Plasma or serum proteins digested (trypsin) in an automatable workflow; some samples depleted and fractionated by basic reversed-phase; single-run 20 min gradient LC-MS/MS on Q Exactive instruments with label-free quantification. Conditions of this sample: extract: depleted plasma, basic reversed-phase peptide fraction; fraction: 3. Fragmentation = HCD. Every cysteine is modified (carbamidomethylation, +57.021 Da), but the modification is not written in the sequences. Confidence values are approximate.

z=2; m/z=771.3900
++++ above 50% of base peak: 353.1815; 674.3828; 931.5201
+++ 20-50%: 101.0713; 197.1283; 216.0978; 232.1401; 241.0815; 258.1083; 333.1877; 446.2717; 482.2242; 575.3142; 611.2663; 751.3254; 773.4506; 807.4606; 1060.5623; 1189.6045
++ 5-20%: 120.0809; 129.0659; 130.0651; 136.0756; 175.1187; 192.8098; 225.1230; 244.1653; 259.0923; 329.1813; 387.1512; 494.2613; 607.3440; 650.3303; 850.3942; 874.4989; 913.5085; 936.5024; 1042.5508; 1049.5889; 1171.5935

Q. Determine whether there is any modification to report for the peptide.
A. Yes. Modification list: cyclisation to pyroglutamate on the N-terminus.

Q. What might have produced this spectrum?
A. [Gln->pyro-Glu]-QIQEEGTVVELTGR
Certainty: secure, 99%

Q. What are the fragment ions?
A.
- 101.0713: imm Q
- 175.1187: y1
- 197.1283: a2
- 225.1230: b2
- 232.1401: y2
- 241.0815: internal EE-H2O
- 258.1083: internal QE
- 259.0923: internal EE
- 333.1877: y3
- 353.1815: b3
- 387.1512: internal QEE
- 446.2717: y4
- 482.2242: b4
- 575.3142: y5
- 611.2663: b5
- 650.3303: y12-H2O++
- 674.3828: y6
- 751.3254: b7-H2O
- 773.4506: y7
- 850.3942: b8-H2O
- 874.4989: y8
- 913.5085: y9-H2O
- 931.5201: y9
- 1042.5508: y10-H2O
- 1060.5623: y10
- 1171.5935: y11-H2O
- 1189.6045: y11

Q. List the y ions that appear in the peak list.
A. y1, y2, y3, y4, y5, y6, y7, y8, y9, y10 and y11.

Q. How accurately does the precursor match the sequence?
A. Error -5.1 ppm vs. calculated m/z 771.3939.

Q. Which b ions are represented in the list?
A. b2, b3, b4 and b5.

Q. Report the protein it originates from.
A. Alpha-2-macroglobulin (A2M, P01023), residues 325 to 338.